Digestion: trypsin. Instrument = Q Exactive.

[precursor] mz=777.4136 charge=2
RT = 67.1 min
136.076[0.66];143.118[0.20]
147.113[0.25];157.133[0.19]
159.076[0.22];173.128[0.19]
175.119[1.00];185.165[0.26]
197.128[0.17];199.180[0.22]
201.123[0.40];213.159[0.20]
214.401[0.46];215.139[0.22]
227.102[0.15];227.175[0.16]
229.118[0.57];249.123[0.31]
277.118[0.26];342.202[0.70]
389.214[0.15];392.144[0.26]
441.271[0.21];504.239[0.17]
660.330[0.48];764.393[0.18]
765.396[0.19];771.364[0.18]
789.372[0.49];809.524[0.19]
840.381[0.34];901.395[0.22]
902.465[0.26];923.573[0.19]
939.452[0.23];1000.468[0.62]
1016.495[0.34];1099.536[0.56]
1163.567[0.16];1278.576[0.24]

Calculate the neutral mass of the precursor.
1552.813 Da, calculated as (m/z − 1.00728) × 2.

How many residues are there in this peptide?
It contains 14 residues.

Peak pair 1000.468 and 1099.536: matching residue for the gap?
The separation is 99.068, consistent with valine (V) at residue mass 99.068.

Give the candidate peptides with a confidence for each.
#1 IDLLVVRNPEEDAA [99%]

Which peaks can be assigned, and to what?
y8: 901.395
y9 +V: 1000.468
y10 +V: 1099.536
b2 +ID: 229.118
b3 +L: 342.202
b7: 809.524
b8 +N: 923.573
a2: 201.123
int. DLLV: 441.271

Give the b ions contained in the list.
b2, b3, b7 and b8.

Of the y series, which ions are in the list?
y8, y9 and y10.

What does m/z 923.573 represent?
Assignment for m/z 923.573: b8, i.e. the first 8 residues (IDLLVVRN), charge 1+.